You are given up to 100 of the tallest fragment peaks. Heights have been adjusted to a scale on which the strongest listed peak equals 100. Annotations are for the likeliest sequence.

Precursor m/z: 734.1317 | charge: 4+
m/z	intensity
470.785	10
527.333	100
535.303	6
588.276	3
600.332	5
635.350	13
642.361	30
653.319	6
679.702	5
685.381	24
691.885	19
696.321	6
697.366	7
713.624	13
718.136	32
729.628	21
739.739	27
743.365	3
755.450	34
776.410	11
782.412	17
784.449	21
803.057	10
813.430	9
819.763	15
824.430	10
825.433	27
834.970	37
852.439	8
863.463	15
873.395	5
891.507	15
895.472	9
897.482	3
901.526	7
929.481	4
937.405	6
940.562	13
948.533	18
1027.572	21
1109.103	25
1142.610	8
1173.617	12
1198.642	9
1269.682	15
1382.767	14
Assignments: y5 527.333, y6 642.361, y7 755.450, y9 940.562, y9(2+) 470.785, y10(2+) 535.303, y11 1198.642, y12 1269.682, y12(2+) 635.350, y13 1382.767, y13(2+) 691.885, y14(2+) 784.449, y15(2+) 834.970, y16(2+) 891.507, y17(2+) 948.533, y19(2+) 1027.572, y19(3+) 685.381, y20(2+) 1109.103, y20(3+) 739.739, y21(2+) 1173.617, y23(3+) 863.463, y25(3+) 929.481, b5 588.276, b8 937.405, b21(3+) 803.057, b6-CH4SO 653.319, prec-CH4SO(4+) 718.136, prec-H2O(4+) 729.628
Putative IDs:
#1 M(ox)PTLEEYGTNLTK(cam)LAEEGKLDPVVGR, fairly confident, 90%
Mods: oxidation on M1 and carbamidomethylation on K13 | Precursor error: +4.3 ppm | Matched intensity: 77% | Measured neutral mass: 2932.498 Da | Stretches of unproven order: P2-T3, L4-E5, G18-K19, P22-R26

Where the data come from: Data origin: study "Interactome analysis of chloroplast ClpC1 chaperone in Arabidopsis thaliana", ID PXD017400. The origin of the sample is Arabidopsis thaliana. The sample: material: rosette leaf, StrepTactin affinity eluate. The digestion used trypsin. Note that the instrument was Q Exactive.